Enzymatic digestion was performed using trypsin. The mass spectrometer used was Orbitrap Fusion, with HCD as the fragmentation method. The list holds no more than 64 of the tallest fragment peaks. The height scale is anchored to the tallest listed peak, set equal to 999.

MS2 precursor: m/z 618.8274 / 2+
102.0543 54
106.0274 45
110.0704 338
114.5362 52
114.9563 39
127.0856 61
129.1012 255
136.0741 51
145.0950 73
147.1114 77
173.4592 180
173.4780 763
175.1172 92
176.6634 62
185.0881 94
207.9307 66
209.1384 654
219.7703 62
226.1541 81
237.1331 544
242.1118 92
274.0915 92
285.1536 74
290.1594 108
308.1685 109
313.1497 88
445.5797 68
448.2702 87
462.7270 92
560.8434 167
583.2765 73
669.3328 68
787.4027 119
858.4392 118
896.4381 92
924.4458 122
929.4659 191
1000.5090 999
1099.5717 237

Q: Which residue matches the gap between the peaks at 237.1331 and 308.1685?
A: It works out to 71.0354, which fits alanine (A) (residue mass 71.0371).

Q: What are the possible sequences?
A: HVAAAQNELAGR (confidence 99%)

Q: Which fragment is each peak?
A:
  102.0543 immonium E
  110.0704 immonium H
  175.1172 y1
  209.1384 a2
  237.1331 b2
  290.1594 b3-H2O
  308.1685 b3
  787.4027 y7
  858.4392 y8
  929.4659 y9
  1000.5090 y10
  1099.5717 y11

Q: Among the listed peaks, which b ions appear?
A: b2 and b3.